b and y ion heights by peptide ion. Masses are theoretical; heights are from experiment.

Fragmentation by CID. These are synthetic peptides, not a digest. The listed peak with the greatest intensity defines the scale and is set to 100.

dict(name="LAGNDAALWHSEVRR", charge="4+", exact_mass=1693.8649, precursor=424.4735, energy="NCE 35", msms=[(185.128, 10, "b2"), (215.648, 8, "y3 2+"), (242.150, 1, "b3"), (323.685, 3, "y5 2+"), (361.533, 3, "y8 3+"), (385.212, 3, "y9 3+"), (392.215, 5, "y6 2+"), (408.891, 6, "y10 3+"), (447.234, 2, "y11 3+"), (471.220, 4, "b5"), (485.254, 17, "y7 2+"), (504.255, 100, "y13 3+"), (507.592, 2, "b14 3+"), (525.262, 1, "b10 2+"), (527.934, 38, "y14 3+"), (542.257, 14, "b6"), (577.315, 16, "y9 2+"), (613.294, 10, "b7"), (633.299, 4, "b12 2+"), (670.347, 10, "y11 2+"), (727.368, 2, "y12 2+")])

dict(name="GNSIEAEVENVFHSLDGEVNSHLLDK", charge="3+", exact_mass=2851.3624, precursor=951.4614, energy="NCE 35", msms=[(372.188, 1, "b4"), (375.224, 2, "y3"), (488.308, 3, "y4"), (501.230, 1, "b5"), (556.291, 6, "y10 2+"), (572.267, 2, "b6"), (613.804, 2, "y11 2+"), (625.367, 2, "y5"), (701.310, 2, "b7"), (712.399, 3, "y6"), (713.833, 5, "b13 2+"), (782.392, 10, "y14 2+"), (800.378, 6, "b8"), (813.892, 2, "b15 2+"), (826.442, 11, "y7"), (855.926, 10, "y15 2+"), (871.405, 5, "b16 2+"), (899.916, 1, "b17 2+"), (905.460, 6, "y16 2+"), (925.510, 10, "y8"), (929.421, 9, "b9"), (962.482, 8, "y17 2+"), (1013.971, 2, "b19 2+"), (1027.003, 37, "y18 2+"), (1043.464, 1, "b10"), (1054.553, 2, "y9"), (1070.993, 1, "b20 2+"), (1076.537, 32, "y19 2+"), (1111.574, 12, "y10"), (1141.058, 38, "y20 2+"), (1142.532, 5, "b11"), (1176.577, 58, "y21 2+"), (1183.038, 4, "b22 2+"), (1226.601, 9, "y11"), (1239.580, 5, "b23 2+"), (1241.098, 100, "y22 2+"), (1289.601, 4, "b12"), (1296.122, 4, "b24 2+"), (1297.640, 20, "y23 2+"), (1339.685, 3, "y12"), (1341.156, 7, "y24 2+"), (1353.636, 11, "b25 2+"), (1426.660, 3, "b13"), (1710.845, 1, "y15"), (1741.803, 2, "b16")])

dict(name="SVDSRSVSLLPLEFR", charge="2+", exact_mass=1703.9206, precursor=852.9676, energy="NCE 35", msms=[(322.187, 10, "y2"), (545.268, 1, "b5"), (661.367, 9, "y5"), (702.404, 100, "y12 2+"), (759.917, 3, "y13 2+"), (774.451, 4, "y6"), (887.535, 3, "y7"), (931.484, 2, "b9"), (974.567, 7, "y8"), (1044.568, 9, "b10"), (1073.635, 3, "y9"), (1160.667, 8, "y10"), (1254.705, 2, "b12"), (1383.748, 13, "b13"), (1530.816, 2, "b14")])

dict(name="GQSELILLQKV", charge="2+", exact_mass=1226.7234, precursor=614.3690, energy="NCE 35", msms=[(186.087, 7, "b2"), (246.181, 30, "y2"), (273.119, 4, "b3"), (357.250, 10, "y6 2+"), (374.240, 21, "y3"), (402.162, 6, "b4"), (413.792, 3, "y7 2+"), (478.313, 2, "y8 2+"), (487.324, 49, "y4"), (515.246, 28, "b5"), (521.829, 4, "y9 2+"), (555.830, 100, "b10 2+"), (585.858, 23, "y10 2+"), (600.408, 59, "y5"), (628.330, 99, "b6"), (713.492, 28, "y6"), (741.414, 58, "b7"), (826.576, 12, "y7"), (854.498, 42, "b8"), (955.619, 9, "y8"), (982.557, 50, "b9"), (1042.651, 23, "y9"), (1110.652, 11, "b10")])